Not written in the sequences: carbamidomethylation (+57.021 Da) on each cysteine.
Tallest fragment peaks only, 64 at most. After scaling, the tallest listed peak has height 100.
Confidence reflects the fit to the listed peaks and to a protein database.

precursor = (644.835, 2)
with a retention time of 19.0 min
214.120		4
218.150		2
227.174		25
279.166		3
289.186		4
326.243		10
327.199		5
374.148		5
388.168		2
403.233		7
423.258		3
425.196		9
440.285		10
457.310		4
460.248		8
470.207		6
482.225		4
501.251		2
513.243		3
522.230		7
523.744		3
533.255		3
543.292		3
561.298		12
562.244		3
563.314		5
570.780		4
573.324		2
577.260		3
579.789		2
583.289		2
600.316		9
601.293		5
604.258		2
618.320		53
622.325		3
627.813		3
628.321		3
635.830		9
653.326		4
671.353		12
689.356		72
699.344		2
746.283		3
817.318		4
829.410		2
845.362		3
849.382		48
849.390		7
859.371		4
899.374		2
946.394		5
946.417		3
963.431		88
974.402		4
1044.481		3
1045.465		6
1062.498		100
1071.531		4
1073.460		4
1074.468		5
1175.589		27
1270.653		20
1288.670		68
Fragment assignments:
- y2 +AK, 218.15
- y3 +A, 289.19
- y4 +N, 403.23
- y5 +G, 460.25
- y6 +T, 561.30
- y7 +G, 618.32
- y8 +A, 689.36
- y9 +C, 849.39
- y9 2+, 425.20
- y10 +N, 963.43
- y10 2+, 482.23
- y11 +V, 1062.50
- y12 +L, 1175.59
- b2 +IL, 227.17
- b3 +V, 326.24
- b4 +N, 440.29
- b5 +C, 600.32
- b6 +A, 671.35
- b8 +GT, 829.41
- b11 +GNA, 1071.53
- y6-H2O, 543.29
- y7-NH3, 601.29
- y10-NH3, 946.39
- y11-H2O, 1044.48
- y11-NH3, 1045.47
- y12-NH3 2+, 579.79
- b4-NH3, 423.26
- b5-NH3, 583.29
- parent-H2O 2+, 635.83
- parent, 1288.67
- internal VN, 214.12
- internal LVN, 327.20
- internal VNC, 374.15
Suggested sequence: ILVNCAGTGNAAK
Confidence in the match: 99%
Modified residues: only the fixed ones; Calculated mass: 1287.6605 Da; Cleavages seen: 11 of 12; Protein match: 3-hydroxyacyl CoA dehydrogenase (CCNA_00123, A0A0H3C4J0); Taxon: Caulobacter vibrioides; Order taken from the database: A12-K13

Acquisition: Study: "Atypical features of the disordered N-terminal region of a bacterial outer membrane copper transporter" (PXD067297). Sample source (organism): Caulobacter vibrioides NA1000. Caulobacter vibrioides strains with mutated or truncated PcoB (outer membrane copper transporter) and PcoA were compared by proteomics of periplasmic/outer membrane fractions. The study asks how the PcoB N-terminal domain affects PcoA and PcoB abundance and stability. Sample conditions: strain: NA1000; medium: PYE. Cleavage enzyme: trypsin. The instrument was timsTOF Pro.